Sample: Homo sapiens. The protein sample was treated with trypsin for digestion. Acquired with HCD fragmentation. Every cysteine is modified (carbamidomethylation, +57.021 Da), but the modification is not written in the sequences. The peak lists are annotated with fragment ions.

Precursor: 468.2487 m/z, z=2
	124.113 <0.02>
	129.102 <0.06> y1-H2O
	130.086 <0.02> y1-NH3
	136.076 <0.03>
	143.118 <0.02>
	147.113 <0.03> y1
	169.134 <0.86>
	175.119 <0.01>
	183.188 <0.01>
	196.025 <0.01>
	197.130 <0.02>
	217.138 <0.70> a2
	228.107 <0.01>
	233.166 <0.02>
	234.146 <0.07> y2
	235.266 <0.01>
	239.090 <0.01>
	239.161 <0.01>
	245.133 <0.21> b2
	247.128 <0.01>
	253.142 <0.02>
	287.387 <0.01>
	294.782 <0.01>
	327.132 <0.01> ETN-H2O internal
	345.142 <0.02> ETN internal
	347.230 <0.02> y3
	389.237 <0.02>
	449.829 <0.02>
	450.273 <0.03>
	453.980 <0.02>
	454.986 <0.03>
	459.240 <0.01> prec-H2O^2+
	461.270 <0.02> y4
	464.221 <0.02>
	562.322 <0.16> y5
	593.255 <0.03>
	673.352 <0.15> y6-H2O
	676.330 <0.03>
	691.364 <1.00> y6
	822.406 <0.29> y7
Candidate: LMETNLSK
Estimated probability: 99%
Also possible: n/a
Intensity explained: 68%; Bonds covered: 7 of 7; Protein match: Nuclear receptor-interacting protein 3 (NRIP3, Q9NQ35); Residues: 68-75; Protein's organism: Homo sapiens; Residues whose order the peaks leave open: none